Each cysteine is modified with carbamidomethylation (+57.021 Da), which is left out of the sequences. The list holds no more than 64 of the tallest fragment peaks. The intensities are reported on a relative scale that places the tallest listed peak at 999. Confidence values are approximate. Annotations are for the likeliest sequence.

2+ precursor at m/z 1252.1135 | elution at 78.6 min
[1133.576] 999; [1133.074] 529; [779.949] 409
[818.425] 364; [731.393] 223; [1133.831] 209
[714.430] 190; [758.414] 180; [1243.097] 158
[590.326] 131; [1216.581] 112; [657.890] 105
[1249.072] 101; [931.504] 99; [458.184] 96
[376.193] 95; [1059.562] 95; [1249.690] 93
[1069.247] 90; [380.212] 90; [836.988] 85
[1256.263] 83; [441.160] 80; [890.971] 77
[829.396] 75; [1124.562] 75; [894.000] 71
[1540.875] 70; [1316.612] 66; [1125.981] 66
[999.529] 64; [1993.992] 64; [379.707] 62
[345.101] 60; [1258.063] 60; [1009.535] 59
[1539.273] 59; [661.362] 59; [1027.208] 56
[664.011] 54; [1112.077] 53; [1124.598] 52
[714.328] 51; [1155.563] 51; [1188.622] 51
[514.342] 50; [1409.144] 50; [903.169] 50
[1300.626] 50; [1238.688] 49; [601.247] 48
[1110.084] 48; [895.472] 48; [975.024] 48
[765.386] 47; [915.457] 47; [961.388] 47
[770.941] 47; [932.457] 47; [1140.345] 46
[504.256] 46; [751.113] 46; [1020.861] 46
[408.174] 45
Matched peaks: 731.393 -> y(7); 818.425 -> y(8); 931.504 -> y(9); 1059.562 -> y(10); 601.247 -> b(6); 714.328 -> b(7); 961.388 -> b(9); 1316.612 -> b(12); 1243.097 -> precursor-H2O++
Ranking:
- DDGLAEICSLLEQQISPSSVVDK (90%)
Chemical formula: C105H175N27O41S
Calculated mass: 2502.2159 Da
Mass error: -1.4 ppm
Matched intensity: 17%
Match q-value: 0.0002
Observed mass: 2502.212 Da

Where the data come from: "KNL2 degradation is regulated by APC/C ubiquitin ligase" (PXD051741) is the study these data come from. Sample: Arabidopsis thaliana. The sample: extract: IgG bead affinity purification, in-gel tryptic digest. Proteins were subjected to digestion with trypsin. The instrument used was maXis.